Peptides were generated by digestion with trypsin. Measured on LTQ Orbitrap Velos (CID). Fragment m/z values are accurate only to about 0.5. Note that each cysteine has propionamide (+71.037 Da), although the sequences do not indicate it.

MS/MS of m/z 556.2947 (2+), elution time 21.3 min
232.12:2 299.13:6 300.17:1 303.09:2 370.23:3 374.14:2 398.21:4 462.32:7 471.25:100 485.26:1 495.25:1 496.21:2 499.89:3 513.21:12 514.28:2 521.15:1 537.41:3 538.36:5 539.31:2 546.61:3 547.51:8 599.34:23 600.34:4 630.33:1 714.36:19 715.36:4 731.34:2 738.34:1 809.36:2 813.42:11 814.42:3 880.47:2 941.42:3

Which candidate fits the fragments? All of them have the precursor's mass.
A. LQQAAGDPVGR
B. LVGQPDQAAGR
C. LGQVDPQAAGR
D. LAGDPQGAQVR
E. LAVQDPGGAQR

Answer: C, LGQVDPQAAGR.

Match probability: 99%
Labelled peaks: {"232.12": "y2", "299.13": "b3", "370.23": "a4", "398.21": "b4", "462.32": "y9-H2O++", "471.25": "y9++", "495.25": "b5-H2O", "496.21": "b5-NH3", "499.89": "y10++", "513.21": "b5", "514.28": "b5 M+1", "547.51": "p-H2O++", "599.34": "y6", "600.34": "y6 M+1", "714.36": "y7", "715.36": "y7 M+1", "738.34": "b7", "809.36": "b8", "813.42": "y8", "814.42": "y8 M+1", "880.47": "b9", "941.42": "y9"}